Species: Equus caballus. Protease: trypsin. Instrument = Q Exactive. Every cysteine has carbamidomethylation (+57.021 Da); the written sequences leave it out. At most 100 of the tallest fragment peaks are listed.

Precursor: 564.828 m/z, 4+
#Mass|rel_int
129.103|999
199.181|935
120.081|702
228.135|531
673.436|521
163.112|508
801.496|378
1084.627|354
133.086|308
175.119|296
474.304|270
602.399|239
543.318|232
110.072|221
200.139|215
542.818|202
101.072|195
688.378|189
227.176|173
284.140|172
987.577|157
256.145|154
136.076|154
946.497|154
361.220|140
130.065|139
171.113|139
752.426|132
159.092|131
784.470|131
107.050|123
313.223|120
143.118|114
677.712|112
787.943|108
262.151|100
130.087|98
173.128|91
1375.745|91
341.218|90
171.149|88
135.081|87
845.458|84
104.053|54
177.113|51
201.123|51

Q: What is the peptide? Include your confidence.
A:
* IIGGLLDAKGSFPWQAKLVSR, 99%

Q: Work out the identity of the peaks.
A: [(199.181, "a2"), (120.081, "F immonium"), (228.135, "internal-IGG"), (673.436, "y6"), (801.496, "y7"), (1084.627, "y9"), (175.119, "y1"), (474.304, "y4"), (602.399, "y5"), (543.318, "y9²⁺ iso1"), (200.139, "internal-AK"), (542.818, "y9²⁺"), (101.072, "Q immonium"), (688.378, "y12²⁺"), (227.176, "b2"), (284.140, "internal-PW"), (987.577, "y8"), (256.145, "internal-PW-CO"), (361.220, "y3"), (171.113, "internal-IG"), (752.426, "y13²⁺"), (159.092, "W immonium"), (784.470, "y7-NH3"), (313.223, "a4"), (143.118, "internal-IG-CO"), (787.943, "y14²⁺"), (262.151, "y2"), (1375.745, "y12"), (341.218, "b4"), (845.458, "y15²⁺")]